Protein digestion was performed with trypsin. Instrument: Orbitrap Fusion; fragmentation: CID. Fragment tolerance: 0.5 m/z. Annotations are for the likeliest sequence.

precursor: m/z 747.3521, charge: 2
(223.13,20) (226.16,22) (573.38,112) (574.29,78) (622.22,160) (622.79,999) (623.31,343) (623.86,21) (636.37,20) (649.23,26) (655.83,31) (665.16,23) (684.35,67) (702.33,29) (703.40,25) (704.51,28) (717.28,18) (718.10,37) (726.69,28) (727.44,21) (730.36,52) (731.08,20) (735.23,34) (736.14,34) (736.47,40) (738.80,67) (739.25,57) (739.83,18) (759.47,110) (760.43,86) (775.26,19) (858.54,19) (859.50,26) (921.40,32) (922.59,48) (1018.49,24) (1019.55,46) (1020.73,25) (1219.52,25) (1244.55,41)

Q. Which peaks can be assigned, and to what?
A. y5 (573.38); y6 (702.33); y7 (759.47); y8 (858.54); y11 2+ (622.79); b5 (636.37); b6 (735.23); b8 (921.40); y6-H2O (684.35); b6-H2O (717.28); b7-NH3 (775.26); a2 (223.13)

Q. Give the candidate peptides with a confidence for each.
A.
- SYPQC[Carbamidomethyl]VGEPTVTR (near certain)

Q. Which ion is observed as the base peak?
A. m/z 622.79: y11 2+, the last 11 residues (PQCVGEPTVTR), charge 2+.

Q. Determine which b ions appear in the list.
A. b5, b6 and b8.

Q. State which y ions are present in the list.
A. y5, y6, y7, y8 and y11.